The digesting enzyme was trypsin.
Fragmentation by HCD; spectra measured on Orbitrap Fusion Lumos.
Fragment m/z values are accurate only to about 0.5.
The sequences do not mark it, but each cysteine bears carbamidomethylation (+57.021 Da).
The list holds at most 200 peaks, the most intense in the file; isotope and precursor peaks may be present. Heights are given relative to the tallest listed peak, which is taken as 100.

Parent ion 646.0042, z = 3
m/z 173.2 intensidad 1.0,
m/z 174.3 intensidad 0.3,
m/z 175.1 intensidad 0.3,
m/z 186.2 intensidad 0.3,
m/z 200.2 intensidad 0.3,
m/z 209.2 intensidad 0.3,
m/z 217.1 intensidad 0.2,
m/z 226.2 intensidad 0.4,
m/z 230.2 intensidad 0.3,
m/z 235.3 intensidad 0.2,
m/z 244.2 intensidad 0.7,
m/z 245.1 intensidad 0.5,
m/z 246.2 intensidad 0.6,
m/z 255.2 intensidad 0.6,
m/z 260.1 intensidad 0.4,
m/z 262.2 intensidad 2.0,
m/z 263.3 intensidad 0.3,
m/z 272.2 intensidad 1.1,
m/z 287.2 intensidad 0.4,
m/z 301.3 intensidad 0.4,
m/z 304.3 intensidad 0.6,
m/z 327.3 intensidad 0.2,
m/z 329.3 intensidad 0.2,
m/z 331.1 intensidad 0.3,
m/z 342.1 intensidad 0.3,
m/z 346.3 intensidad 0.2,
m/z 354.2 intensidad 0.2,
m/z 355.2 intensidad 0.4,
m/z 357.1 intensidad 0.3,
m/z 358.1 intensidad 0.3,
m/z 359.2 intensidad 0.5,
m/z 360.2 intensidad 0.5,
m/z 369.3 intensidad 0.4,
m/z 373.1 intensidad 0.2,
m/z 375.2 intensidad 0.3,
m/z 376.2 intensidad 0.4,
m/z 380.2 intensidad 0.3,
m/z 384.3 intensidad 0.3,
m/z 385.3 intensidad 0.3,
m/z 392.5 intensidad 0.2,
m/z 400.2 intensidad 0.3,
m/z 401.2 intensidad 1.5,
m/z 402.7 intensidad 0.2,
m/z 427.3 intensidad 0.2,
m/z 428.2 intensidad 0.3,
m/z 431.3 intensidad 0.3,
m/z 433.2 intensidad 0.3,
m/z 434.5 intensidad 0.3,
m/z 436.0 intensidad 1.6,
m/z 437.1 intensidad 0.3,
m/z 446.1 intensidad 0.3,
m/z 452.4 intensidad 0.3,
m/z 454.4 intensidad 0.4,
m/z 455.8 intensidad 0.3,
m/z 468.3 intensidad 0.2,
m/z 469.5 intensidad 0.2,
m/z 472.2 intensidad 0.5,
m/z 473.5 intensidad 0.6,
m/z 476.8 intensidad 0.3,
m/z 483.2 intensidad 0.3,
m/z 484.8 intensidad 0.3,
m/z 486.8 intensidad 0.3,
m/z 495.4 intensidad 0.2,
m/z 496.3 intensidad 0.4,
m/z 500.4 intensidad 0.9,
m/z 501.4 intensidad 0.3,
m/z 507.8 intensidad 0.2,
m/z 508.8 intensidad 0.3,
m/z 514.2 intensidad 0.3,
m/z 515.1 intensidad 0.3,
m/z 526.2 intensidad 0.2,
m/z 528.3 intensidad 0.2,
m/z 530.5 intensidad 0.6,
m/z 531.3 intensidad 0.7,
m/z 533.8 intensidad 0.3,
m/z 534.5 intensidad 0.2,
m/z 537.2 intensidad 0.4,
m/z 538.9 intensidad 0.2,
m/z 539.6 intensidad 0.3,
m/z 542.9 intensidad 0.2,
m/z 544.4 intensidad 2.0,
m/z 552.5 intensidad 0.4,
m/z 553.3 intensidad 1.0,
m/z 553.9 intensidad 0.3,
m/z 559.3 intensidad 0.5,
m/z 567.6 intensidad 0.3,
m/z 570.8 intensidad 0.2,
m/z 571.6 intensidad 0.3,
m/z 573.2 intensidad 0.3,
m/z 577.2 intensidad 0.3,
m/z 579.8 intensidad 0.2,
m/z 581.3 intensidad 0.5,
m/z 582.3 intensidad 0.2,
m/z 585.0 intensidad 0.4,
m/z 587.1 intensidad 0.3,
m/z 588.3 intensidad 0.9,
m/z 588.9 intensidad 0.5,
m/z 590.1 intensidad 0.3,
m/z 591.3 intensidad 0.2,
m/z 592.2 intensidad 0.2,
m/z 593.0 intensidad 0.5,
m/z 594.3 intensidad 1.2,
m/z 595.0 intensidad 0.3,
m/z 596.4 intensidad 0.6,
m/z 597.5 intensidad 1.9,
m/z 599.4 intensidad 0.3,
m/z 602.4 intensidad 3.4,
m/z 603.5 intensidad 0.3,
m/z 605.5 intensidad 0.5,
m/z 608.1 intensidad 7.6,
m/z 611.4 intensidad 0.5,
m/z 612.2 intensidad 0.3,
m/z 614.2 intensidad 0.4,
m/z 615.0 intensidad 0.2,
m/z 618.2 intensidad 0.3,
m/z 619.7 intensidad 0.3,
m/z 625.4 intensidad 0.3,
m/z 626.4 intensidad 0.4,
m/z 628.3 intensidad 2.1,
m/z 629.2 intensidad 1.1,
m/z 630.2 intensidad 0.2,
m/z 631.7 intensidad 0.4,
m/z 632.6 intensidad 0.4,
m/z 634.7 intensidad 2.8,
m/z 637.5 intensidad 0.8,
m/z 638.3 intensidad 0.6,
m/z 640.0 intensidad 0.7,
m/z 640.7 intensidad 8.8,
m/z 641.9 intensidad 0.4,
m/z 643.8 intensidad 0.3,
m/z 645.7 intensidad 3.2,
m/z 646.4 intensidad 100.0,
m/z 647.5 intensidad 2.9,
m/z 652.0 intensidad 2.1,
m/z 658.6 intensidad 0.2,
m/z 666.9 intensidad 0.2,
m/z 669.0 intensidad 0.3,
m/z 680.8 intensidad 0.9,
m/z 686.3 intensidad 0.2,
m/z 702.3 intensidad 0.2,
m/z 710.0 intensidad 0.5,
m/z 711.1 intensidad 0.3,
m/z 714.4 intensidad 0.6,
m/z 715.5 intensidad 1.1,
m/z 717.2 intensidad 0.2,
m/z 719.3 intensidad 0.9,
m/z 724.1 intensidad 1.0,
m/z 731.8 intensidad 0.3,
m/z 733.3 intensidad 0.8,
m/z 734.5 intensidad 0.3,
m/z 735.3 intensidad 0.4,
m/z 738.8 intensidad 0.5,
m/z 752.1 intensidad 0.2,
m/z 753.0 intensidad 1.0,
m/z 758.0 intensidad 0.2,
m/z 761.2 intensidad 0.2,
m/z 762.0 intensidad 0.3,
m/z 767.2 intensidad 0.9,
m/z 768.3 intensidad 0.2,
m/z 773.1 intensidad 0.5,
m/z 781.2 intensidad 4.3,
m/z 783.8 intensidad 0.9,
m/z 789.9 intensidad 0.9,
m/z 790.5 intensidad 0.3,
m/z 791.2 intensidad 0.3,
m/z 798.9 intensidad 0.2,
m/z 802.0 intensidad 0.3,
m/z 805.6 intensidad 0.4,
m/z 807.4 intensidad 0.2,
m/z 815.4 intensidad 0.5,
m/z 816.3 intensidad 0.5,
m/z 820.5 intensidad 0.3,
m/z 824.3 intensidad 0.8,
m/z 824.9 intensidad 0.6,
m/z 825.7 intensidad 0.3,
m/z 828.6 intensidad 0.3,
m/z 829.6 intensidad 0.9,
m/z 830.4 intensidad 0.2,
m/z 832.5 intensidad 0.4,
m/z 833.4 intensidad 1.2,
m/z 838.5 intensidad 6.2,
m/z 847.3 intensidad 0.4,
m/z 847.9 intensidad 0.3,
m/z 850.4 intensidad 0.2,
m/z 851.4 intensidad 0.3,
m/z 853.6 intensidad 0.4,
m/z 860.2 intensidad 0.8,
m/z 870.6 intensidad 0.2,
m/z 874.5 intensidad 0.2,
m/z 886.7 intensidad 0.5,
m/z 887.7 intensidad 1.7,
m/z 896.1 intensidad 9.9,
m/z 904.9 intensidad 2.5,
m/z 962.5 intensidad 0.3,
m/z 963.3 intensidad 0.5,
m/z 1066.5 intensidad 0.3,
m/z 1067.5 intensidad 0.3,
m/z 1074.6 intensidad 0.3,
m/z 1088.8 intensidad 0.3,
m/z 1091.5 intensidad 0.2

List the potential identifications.
DRVETLRPHVVGSGGNDK (confidence 99%)

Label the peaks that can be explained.
- 262.2: y2
- 376.2: y3
- 733.3: y8
- 832.5: y9
- 1066.5: y11
- 719.3: y14^2
- 783.8: y15^2
- 833.4: y16^2
- 608.1: y17^3
- 272.2: b2
- 500.4: b4
- 714.4: b6
- 436.0: b7^2
- 602.4: b10^2
- 652.0: b11^2
- 680.8: b12^2
- 724.1: b13^2
- 781.2: b15^2
- 597.5: b17^3
- 501.4: b4 13C